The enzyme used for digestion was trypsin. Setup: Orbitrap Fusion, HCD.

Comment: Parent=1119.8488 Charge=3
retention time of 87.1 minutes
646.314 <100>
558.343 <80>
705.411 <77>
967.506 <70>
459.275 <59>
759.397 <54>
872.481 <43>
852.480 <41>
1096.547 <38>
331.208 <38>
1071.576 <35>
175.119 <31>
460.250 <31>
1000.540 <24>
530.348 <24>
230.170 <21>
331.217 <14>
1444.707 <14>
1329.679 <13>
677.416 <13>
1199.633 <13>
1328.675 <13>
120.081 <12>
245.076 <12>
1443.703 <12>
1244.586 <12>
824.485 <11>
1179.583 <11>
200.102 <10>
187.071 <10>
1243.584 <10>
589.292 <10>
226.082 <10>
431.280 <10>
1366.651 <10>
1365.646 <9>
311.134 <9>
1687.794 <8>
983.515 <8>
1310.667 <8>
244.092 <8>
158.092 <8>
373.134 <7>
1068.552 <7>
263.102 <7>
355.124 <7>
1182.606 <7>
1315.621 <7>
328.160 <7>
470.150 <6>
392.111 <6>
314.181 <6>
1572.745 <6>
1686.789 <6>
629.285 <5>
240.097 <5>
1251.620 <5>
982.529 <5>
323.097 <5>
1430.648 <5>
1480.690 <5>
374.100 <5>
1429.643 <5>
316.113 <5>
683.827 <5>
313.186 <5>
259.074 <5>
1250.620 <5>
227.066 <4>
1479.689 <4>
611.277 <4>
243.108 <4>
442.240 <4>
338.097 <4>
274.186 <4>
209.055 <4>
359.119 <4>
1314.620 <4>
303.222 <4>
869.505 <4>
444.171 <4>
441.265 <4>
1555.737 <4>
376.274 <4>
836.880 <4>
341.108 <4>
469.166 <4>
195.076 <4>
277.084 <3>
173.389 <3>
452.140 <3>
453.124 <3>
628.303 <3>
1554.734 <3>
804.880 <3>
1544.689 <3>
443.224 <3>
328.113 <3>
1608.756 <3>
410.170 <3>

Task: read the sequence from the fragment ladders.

The precursor's neutral mass is 3356.525 Da, given m/z 1119.8488 and charge 3+.

y ions read from the C-terminal end; the starting point is water plus a proton (19.018):
y1 175.119: +156.101 = R
y2 274.186: +99.067 = V
y3 331.208: +57.022 = G
y4 460.250: +129.042 = E
y5 589.292: +129.042 = E
y6 646.314: +57.022 = G
y7 759.397: +113.083 = L/I
y8 872.481: +113.084 = L/I
y9 1000.540: +128.059 = Q
y10 1071.576: +71.036 = A
y11 1199.633: +128.057 = Q
y12 1328.675: +129.042 = E
y13 1443.703: +115.028 = D
y14 1572.745: +129.042 = E
y15 1686.789: +114.044 = N
From the last y ion to the whole peptide (MH+): 1670.74 = a stretch that the mass alone does not identify

Take a proton (1.007) as the start and read the b series from the N-terminus:
b1 331.217: +330.210 = T with the terminal +229.16
b2 459.275: +128.058 = Q
b3 558.343: +99.068 = V
b4 705.411: +147.068 = F
b5 852.480: +147.069 = F
b6 967.506: +115.026 = D
b7 1096.547: +129.041 = E
b8 1243.584: +147.037 = M(+15.99)
b9 1314.620: +71.036 = A
b10 1429.643: +115.023 = D

b 1429.643 plus y 1686.789 differs from the neutral mass plus two protons by 242.11 = maybe E + L/I, or N + Q; order not shown

Together the steps give [+229.1629]-TQVFFDEM[+15.9949]AD{242.11}NEDEQAQLLGEEGVR, with each open stretch written as its mass. L = Leu or Ile.

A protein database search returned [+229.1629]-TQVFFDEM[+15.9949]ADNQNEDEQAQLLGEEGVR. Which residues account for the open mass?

242.11 = NQ (calculated 242.102)
Peptide mass: 3356.531 Da (calculated).

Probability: 0.99
Peak labels: {"175.119": "y1", "274.186": "y2", "331.208": "y3", "460.250": "y4", "589.292": "y5", "646.314": "y6", "759.397": "y7", "872.481": "y8", "1000.540": "y9", "1071.576": "y10", "1199.633": "y11", "1328.675": "y12", "1443.703": "y13", "1572.745": "y14", "1686.789": "y15", "331.217": "b1", "459.275": "b2", "558.343": "b3", "705.411": "b4", "852.480": "b5", "967.506": "b6", "1096.547": "b7", "1243.584": "b8", "1314.620": "b9", "1429.643": "b10", "158.092": "y1-NH3", "314.181": "y3-NH3", "442.240": "y4-H2O", "443.224": "y4-NH3", "628.303": "y6-H2O", "629.285": "y6-NH3", "982.529": "y9-H2O", "983.515": "y9-NH3", "1182.606": "y11-NH3", "1310.667": "y12-H2O", "1554.734": "y14-H2O", "441.265": "b2-H2O", "1179.583": "b8-CH4SO", "1250.620": "b9-CH4SO", "1365.646": "b10-CH4SO", "1479.689": "b11-CH4SO", "303.222": "a1", "431.280": "a2", "530.348": "a3", "677.416": "a4", "824.485": "a5", "1068.552": "a7", "187.071": "internal AD", "200.102": "internal QA", "226.082": "internal NE-H2O", "227.066": "internal DE-H2O", "243.108": "internal NQ", "244.092": "internal NE", "245.076": "internal DE", "259.074": "internal EM[+15.9949]-H2O", "263.102": "internal FD", "277.084": "internal EM[+15.9949]", "313.186": "internal AQL", "316.113": "internal GEE", "328.160": "internal QAQ", "341.108": "internal NED-H2O", "355.124": "internal DEQ-H2O", "359.119": "internal NED", "373.134": "internal DEQ", "374.100": "internal DEM[+15.9949]-H2O", "392.111": "internal DEM[+15.9949]", "410.170": "internal FFD", "444.171": "internal DEQA", "120.081": "imm F", "230.170": "cleaved tag", "1244.586": "b8 iso1", "1251.620": "b9-CH4SO iso1", "1329.679": "y12 iso1", "1366.651": "b10-CH4SO iso1", "1430.648": "b10 iso1", "1444.707": "y13 iso1", "1480.690": "b11-CH4SO iso1", "1555.737": "y14-H2O iso1", "1687.794": "y15 iso1"}